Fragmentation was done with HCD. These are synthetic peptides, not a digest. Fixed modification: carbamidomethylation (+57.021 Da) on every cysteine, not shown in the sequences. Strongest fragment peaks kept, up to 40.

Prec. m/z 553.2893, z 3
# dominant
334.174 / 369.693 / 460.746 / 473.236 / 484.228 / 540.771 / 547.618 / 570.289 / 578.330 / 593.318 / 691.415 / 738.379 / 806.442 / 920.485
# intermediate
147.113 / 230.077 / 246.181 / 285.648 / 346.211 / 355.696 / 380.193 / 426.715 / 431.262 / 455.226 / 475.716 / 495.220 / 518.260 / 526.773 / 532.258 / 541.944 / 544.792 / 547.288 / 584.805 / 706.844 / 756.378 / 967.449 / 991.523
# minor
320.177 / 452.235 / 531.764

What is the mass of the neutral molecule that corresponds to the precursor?
Mass (neutral) 1656.846 Da, computed as (m/z − 1.00728) × 3.

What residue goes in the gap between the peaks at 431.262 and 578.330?
That is a gap of 147.068, so it matches phenylalanine (F) (residue mass 147.068).

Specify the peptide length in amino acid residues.
It contains 15 residues.

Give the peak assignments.
147.113  y1
246.181  y2
431.262  y4
578.330  y5
691.415  y6
346.211  y6^2+
806.442  y7
920.485  y8
460.746  y8^2+
991.523  y9
544.792  y10^2+
593.318  y11^2+
473.236  b4
570.289  b5
285.648  b5^2+
334.174  b6^2+
738.379  b7
369.693  b7^2+
426.715  b8^2+
967.449  b9
484.228  b9^2+
540.771  b10^2+
706.844  b13^2+
756.378  b14^2+
452.235  y8-NH3^2+
584.805  y11-NH3^2+
455.226  b4-H2O
475.716  b9-NH3^2+
531.764  b10-H2O^2+
532.258  b10-NH3^2+
547.288  precursor-H2O^3+
547.618  precursor-NH3^3+
230.077  int ND
380.193  int PPAN
495.220  int PPAND

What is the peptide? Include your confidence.
KQSEPPANDLFNAVK
Probability: 0.99

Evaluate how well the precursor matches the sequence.
m/z (calc) = 553.2897; error = -0.6 ppm.

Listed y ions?
y1, y2, y4, y5, y6, y7, y8, y9, y10 and y11.

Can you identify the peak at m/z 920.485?
m/z 920.485 is assigned as y8, that is, the last 8 residues (NDLFNAVK), charge 1+.

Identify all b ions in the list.
b4, b5, b6, b7, b8, b9, b10, b13 and b14.